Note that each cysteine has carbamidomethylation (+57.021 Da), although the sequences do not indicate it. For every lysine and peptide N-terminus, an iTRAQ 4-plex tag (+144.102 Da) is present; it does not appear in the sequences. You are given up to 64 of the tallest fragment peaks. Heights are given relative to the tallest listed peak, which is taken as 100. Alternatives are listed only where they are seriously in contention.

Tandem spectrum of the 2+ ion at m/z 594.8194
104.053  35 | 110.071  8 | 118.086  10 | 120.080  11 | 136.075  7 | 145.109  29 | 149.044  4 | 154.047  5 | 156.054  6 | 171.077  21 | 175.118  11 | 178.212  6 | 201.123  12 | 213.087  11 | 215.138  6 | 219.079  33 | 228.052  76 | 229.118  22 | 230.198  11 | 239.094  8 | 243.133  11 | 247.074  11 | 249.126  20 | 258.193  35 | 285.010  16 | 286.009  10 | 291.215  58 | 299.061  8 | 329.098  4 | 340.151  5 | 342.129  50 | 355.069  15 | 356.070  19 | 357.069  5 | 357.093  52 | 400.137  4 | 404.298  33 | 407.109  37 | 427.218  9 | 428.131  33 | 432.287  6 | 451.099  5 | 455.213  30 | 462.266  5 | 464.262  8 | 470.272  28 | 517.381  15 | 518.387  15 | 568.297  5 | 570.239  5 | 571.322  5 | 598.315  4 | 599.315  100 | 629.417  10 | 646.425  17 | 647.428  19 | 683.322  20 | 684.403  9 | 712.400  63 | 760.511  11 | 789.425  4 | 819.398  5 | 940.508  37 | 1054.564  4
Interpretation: IPDEIIDMV
How sure: 0.99
Mods: only the fixed ones
Formula: C50[13C]3H89N10[15N]O17S
Matched intensity: 41%
Taxon: Mus musculus
Neutral mass: 1187.624 Da
Residues whose order the peaks leave open: P2-D3, I6-D7
Ions assigned:
118.09 → y1
249.13 → y2
258.19 → b1
470.27 → b3
599.32 → b4
712.40 → b5
940.51 → b7
230.20 → a1
571.32 → a4
684.40 → a5
342.13 → PDE internal
455.21 → PDEI internal
568.30 → PDEII internal
683.32 → PDEIID internal
104.05 → M immonium
145.11 → whole tag

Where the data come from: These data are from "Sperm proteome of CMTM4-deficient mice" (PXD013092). Species sampled: Mus musculus. Conditions of this sample: material: sperm; itraq mix: Cmtm4 knockout and wild type. Enzymatic digestion was performed using trypsin. Measured on Q Exactive.